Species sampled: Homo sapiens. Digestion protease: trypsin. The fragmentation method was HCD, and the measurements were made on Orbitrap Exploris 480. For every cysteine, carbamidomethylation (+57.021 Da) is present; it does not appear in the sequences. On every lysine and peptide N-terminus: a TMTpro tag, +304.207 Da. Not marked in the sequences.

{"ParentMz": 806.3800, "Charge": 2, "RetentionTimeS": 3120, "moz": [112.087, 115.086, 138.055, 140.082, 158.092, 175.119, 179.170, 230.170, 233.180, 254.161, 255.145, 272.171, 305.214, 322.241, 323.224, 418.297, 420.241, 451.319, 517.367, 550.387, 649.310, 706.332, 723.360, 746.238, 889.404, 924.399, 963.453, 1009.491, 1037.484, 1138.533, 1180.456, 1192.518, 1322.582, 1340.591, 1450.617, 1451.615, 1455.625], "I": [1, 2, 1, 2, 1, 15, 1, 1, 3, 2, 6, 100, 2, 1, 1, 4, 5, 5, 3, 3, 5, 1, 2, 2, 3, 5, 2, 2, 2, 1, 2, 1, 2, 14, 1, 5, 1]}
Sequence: DNDGW(+31.99)LTSDPR - 0.90
Modified residues: dioxidation on W5; Elemental formula: C61[13C]7H103N17[15N]2O26; Theoretical neutral mass: 1610.7497 Da; Precursor error: -2.6 ppm; Share of listed intensity explained: 81%; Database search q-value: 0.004; From protein: Fibrinogen beta chain (FGB, P02675); Organism: Homo sapiens; Neutral mass: 1610.745 Da; Stretches of unproven order: N2-D3, S8-D9
Assignments: 112.087 is imm(R-NH3) | 158.092 is y1-NH3 | 175.119 is y1 | 254.161 is y2-H2O | 255.145 is y2-NH3 | 272.171 is y2 | 305.214 is cleaved tag | 420.241 is b1 | 649.310 is b3 | 706.332 is b4 | 889.404 is y7-NH3 | 924.399 is b5 | 963.453 is y8 | 1009.491 is a6 | 1037.484 is b6 | 1138.533 is b7 | 1192.518 is y10 | 1322.582 is b9-H2O | 1340.591 is b9